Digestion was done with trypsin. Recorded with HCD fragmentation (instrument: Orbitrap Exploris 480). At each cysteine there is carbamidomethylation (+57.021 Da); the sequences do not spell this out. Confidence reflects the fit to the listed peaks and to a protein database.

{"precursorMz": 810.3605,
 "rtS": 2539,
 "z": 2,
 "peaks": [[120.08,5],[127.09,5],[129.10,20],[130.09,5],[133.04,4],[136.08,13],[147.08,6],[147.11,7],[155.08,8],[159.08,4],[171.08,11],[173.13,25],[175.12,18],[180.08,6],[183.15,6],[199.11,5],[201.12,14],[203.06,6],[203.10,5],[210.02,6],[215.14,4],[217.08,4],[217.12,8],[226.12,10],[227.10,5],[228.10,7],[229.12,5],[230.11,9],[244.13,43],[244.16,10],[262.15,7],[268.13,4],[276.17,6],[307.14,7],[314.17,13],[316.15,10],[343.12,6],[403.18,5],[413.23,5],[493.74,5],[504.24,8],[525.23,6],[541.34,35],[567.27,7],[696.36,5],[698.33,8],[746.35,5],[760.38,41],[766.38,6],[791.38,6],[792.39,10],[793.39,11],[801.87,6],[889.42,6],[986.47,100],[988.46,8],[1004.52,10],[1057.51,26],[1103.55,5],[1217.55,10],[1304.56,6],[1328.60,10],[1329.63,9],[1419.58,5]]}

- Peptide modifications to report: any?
  No modification to report.

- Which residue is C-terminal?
  Arginine, symbol R.

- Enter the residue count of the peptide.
  Residue count: 14.

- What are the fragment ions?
  y8 986.47
y6 760.38
y9 1057.51
a2 173.13
y1 175.12
b2 201.12
b3 316.15
y10 1217.55
y2 262.15
y7 889.42
y11 1304.56
y8²⁺ 493.74
b4 403.18
y12 1419.58
imm(C(cam)) 133.04

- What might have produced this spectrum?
  SLDSCAPEPQCISR
Confidence: 99%
Other possibilities: -

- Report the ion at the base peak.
  mz=986.47; ion=y8; description=the last 8 residues (PEPQCISR), charge 1+